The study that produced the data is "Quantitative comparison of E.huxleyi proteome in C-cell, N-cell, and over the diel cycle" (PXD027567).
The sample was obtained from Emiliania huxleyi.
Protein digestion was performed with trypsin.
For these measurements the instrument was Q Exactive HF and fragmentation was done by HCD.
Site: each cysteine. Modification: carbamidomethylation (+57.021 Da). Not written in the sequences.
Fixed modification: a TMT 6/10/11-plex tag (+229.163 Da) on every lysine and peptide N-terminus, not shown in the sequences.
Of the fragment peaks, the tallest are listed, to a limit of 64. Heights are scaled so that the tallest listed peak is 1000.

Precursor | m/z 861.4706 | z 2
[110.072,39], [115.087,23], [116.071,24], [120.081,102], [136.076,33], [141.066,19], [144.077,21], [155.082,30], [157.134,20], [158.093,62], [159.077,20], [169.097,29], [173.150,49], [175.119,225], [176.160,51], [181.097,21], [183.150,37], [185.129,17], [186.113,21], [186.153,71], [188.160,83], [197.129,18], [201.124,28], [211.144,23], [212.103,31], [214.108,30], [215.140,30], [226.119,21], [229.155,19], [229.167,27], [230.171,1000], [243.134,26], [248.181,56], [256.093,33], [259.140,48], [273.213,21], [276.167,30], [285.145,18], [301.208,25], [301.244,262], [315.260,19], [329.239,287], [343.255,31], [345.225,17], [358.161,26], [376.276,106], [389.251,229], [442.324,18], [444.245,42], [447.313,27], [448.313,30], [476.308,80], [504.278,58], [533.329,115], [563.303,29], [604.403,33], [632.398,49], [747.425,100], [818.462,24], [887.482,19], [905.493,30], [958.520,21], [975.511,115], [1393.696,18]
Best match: VFGVDASALEDITR
Confidence: very high
Modified residues: only the fixed ones; Chemical formula: C73[13C]4H125N18[15N]O25; Backbone bonds with an ion: 11 of 13; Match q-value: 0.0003
Peak labels: y1 175.119, y2 276.167, y3 389.251, y4 504.278, y9 975.511, y13 1393.696, b1 329.239, b2 476.308, b3 533.329, b4 632.398, b5 747.425, b6 818.462, b7 905.493, y1-NH3 158.093, y2-NH3 259.140, b7-H2O 887.482, b8-H2O 958.520, a1 301.244, a2 448.313, a4 604.403, internal AS-H2O 141.066, internal AL-CO 157.134, internal AS 159.077, internal AL 185.129, internal IT-H2O 197.129, internal IT 215.140, internal LE 243.134, internal LED 358.161, imm. F 120.081, tag ion 230.171